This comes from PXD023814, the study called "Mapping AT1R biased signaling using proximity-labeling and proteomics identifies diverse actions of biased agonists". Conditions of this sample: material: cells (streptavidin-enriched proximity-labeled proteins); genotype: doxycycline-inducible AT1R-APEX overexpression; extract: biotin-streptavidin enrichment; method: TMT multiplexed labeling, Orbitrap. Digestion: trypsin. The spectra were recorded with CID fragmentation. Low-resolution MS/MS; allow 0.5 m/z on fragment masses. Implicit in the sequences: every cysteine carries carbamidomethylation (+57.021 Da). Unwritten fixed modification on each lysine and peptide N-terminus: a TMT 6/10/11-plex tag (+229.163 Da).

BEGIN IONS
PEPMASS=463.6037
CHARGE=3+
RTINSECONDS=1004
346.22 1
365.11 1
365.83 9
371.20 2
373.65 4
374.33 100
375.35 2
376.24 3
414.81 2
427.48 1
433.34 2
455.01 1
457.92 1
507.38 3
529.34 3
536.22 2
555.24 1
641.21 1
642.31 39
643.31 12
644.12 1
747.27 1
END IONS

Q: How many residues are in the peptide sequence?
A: 8 amino acid residues.

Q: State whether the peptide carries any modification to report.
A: No modification to report.

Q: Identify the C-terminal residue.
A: Lysine, i.e. K.

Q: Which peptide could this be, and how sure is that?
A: VEAIPNCK, 99%

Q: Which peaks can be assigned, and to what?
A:
ion	m/z
y4-NH3++	365.83
y4++	374.33
y1+	376.24
b7++	507.38
b3+	529.34
b4+	642.31
b4+ M+1	643.31

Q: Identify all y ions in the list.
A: y1 and y4.

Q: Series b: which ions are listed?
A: b3, b4 and b7.

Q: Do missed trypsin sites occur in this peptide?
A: None.

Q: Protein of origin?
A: Neutral amino acid transporter A (SLC1A4, P43007), residues 494 to 501.